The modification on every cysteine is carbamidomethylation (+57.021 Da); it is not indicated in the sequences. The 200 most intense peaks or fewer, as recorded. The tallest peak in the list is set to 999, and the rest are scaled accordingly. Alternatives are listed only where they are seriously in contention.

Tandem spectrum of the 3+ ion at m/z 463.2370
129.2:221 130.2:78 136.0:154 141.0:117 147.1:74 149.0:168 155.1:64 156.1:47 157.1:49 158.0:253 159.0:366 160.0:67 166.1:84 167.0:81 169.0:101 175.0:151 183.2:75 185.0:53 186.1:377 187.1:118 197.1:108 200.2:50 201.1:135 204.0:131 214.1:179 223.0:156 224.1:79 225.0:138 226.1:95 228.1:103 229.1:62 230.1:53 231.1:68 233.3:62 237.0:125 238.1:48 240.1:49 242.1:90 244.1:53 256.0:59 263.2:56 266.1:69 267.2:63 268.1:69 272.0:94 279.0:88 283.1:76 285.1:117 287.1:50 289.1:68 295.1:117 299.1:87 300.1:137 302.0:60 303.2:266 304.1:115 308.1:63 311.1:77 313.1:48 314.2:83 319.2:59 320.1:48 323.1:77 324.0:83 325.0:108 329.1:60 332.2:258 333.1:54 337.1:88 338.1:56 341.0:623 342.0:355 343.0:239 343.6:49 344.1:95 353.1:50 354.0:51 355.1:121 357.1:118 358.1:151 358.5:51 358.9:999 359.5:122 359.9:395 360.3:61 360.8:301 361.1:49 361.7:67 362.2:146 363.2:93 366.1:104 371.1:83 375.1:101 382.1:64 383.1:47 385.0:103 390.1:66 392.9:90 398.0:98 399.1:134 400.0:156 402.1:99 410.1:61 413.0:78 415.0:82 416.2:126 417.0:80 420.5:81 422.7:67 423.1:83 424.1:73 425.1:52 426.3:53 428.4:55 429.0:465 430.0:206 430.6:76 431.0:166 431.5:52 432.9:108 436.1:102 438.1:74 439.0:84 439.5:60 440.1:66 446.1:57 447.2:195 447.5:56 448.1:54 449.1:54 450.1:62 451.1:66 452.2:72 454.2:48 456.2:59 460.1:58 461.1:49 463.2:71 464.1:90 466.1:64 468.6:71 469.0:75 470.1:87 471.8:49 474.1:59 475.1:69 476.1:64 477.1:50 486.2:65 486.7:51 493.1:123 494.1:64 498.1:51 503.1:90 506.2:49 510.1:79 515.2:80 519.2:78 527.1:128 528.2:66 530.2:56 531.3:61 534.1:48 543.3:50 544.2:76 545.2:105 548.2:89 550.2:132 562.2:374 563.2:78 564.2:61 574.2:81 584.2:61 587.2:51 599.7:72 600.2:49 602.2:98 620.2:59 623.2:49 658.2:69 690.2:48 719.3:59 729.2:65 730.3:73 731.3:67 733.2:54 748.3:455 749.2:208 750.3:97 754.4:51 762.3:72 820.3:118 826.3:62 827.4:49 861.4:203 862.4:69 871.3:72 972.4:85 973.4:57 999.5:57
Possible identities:
  NANVQIWDDKGK | very high
PTMs: none
Formula: C60H94N18O20
Calculated mass: 1386.6892 Da
Error: -0.0 ppm
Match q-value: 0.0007
Organism: Trichodesmium erythraeum
Observed mass: 1386.689 Da
Order taken from the database: N1-N3
Assigned peaks:
748.3  y6
186.1  b2 or y2-H2O
562.2  y5
159.0  Imm-W
332.2  y3
158.0  a2
749.2  y6 isotope
861.4  y7
447.2  y4
300.1  b3
399.1  b4
204.0  y2
527.1  b5
545.2  y5-NH3 or y9(2+)
169.0  b2-NH3
314.2  y3-H2O
563.2  y5 isotope
147.1  y1
862.4  y7 isotope
826.3  b7

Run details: The analysed material came from Trichodesmium erythraeum IMS101. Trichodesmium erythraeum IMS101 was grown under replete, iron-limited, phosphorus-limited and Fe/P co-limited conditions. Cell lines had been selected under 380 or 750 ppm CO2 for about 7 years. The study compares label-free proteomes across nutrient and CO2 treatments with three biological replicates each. Recorded for this sample: strain: IMS101. The digesting enzyme was trypsin. Acquisition was done on Orbitrap Fusion. Fragment m/z values are accurate only to about 0.5.